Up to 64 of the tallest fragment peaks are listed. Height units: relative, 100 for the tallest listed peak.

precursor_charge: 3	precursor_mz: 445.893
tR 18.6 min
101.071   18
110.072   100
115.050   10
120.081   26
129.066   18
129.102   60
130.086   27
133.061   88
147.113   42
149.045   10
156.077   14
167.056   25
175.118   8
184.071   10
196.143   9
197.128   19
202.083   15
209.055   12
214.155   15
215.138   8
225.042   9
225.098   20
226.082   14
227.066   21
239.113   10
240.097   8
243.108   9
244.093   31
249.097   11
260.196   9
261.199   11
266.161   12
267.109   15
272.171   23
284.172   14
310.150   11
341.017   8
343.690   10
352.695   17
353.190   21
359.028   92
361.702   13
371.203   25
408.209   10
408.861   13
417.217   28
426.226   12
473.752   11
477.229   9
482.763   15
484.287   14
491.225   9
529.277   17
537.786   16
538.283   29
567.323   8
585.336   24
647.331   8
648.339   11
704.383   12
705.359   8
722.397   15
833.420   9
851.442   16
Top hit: DQQIEHTISHK
ID confidence: secure, 99%
Mods: none
Monoisotopic mass: 1334.6579 Da
Cleavages seen: 9 of 10
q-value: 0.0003
From protein: DNA-directed RNA polymerase subunit omega (rpoZ, A0A0D7XVA9)
Position in protein: 35-45
Identified fragments:
101.071  imm. Q
110.072  imm. H
129.102  y1-H2O
130.086  y1-NH3
147.113  y1
197.128  int TI-H2O
215.138  int TI
225.098  int SH
226.082  b2-H2O
227.066  b2-NH3
239.113  int HT
244.093  b2
249.097  int EH-H2O
266.161  y2-H2O
267.109  int EH
284.172  y2
352.695  y6-H2O(2+)
353.190  y3-H2O
361.702  y6(2+)
371.203  y3
417.217  y7-H2O(2+)
426.226  y7(2+)
473.752  y8-H2O(2+)
482.763  y8(2+)
484.287  y4
537.786  y9-H2O(2+)
538.283  y9-NH3(2+)
567.323  y5-H2O
585.336  y5
704.383  y6-H2O
705.359  y6-NH3
722.397  y6
833.420  y7-H2O
851.442  y7

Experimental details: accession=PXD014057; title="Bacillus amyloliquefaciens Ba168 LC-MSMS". The origin of the sample is Bacillus amyloliquefaciens. Sample details: strain: Ba168 (CGMCC 6462); material: culture supernatant proteins; medium: inorganic nitrogen medium (glucose, ammonium sulfate); time: 72 h; extract: ammonium sulfate precipitate, tryptic digest. Proteolysis: trypsin. The peptides were measured on Q Exactive.